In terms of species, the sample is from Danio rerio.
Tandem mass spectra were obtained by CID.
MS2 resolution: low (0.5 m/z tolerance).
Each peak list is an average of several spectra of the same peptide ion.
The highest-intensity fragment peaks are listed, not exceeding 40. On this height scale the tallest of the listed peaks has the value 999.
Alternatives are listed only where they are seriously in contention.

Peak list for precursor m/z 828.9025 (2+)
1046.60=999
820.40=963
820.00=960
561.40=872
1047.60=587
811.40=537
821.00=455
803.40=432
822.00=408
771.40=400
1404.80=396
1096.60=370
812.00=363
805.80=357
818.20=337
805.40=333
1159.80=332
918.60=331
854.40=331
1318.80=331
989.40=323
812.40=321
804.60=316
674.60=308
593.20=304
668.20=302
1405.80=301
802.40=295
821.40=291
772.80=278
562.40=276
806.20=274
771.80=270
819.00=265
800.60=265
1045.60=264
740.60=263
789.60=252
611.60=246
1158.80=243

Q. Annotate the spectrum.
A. y5 561.40, y6 +L 674.60, y7 +E 803.40, y8 +D 918.60, y9 +A 989.40, y10 +G 1046.60, y11 +I 1159.80, y14 +SGT 1404.80, y15++ +H 771.40, b9 854.40, b11 +EL 1096.60, p-H2O++ 820.00, y5 isotope 562.40, y10 isotope 1047.60, y14 isotope 1405.80

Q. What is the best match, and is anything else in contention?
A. DHSGTIGADELPAAFR [0.99]

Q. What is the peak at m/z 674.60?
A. Identity of m/z 674.60: y6 - the last 6 residues (LPAAFR), charge 1+.

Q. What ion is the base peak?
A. The ion y10 accounts for m/z 1046.60: the last 10 residues (GADELPAAFR), charge 1+.

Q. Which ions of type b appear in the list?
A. b9 and b11.

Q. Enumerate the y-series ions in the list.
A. y5, y6, y7, y8, y9, y10, y11, y14 and y15.